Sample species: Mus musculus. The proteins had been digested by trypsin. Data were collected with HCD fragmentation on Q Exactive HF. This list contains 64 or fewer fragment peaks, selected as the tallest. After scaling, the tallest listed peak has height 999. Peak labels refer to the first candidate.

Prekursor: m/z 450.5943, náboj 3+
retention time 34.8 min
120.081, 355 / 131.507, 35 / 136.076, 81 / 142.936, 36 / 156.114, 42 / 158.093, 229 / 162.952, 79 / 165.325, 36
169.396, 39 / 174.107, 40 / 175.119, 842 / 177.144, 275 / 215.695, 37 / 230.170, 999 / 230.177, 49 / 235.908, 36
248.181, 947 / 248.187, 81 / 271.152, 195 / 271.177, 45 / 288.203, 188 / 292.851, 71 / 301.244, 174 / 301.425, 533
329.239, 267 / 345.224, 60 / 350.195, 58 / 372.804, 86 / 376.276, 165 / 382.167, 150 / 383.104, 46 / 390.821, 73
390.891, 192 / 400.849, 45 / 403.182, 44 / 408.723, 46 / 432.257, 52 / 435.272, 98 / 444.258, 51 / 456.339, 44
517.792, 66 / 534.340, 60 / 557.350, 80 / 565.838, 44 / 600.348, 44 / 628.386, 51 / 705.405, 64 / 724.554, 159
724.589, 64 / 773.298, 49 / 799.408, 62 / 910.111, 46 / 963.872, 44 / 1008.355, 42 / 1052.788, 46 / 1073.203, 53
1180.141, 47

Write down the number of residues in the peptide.
9 residues in total.

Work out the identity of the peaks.
ion	m/z
y1	175.119
y2	288.203
y3	435.272
y4	534.340
y6	705.405
b1	329.239
b5^2	408.723
y1-NH3	158.093
y2-NH3	271.177
b5-NH3	799.408
a1	301.244
F immonium	120.081
intact tag	230.170

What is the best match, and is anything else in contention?
[+229.1629]-VC[+57.0215]RGNVFLR
Confidence: secure
Runners-up: none found

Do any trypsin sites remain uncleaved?
1 (after R3).

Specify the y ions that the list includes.
y1, y2, y3, y4 and y6.